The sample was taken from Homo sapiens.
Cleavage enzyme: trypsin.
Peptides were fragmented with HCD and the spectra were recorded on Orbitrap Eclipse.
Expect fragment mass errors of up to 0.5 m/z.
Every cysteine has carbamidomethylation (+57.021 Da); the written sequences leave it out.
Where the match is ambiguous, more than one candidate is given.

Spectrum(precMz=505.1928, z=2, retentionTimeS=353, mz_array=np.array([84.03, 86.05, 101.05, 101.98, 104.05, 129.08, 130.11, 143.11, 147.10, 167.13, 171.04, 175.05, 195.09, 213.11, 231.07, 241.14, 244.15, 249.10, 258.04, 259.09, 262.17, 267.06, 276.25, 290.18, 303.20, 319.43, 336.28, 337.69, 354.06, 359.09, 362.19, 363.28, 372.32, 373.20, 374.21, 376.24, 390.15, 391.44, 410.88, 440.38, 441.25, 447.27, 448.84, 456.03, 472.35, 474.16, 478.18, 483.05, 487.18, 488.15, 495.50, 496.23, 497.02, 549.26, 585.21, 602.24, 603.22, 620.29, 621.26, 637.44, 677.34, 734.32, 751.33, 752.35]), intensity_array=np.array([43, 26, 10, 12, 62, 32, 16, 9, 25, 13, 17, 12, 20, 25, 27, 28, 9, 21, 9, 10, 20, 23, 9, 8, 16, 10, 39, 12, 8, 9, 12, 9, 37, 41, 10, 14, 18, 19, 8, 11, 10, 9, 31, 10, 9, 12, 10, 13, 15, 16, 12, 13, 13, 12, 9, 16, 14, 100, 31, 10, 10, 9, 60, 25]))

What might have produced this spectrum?
EEMDDQDK (confidence 99%)

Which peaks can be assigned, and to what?
620.29 is y5; 104.05 is immonium M; 751.33 is y6; 373.20 is y3-NH3; 129.08 is y1-H2O; 621.26 is y5+i; 241.14 is b2-H2O; 231.07 is a2; 147.10 is y1; 752.35 is y6+i; 262.17 is y2; 390.15 is b3 or y3; 602.24 is b5-H2O or y5-H2O; 487.18 is b4-H2O; 376.24 is y6(2+); 496.23 is prec-H2O(2+); 101.98 is a1; 362.19 is a3; 259.09 is b2; 374.21 is y3-NH3+i; 244.15 is y2-H2O or y4-H2O(2+); 734.32 is y6-NH3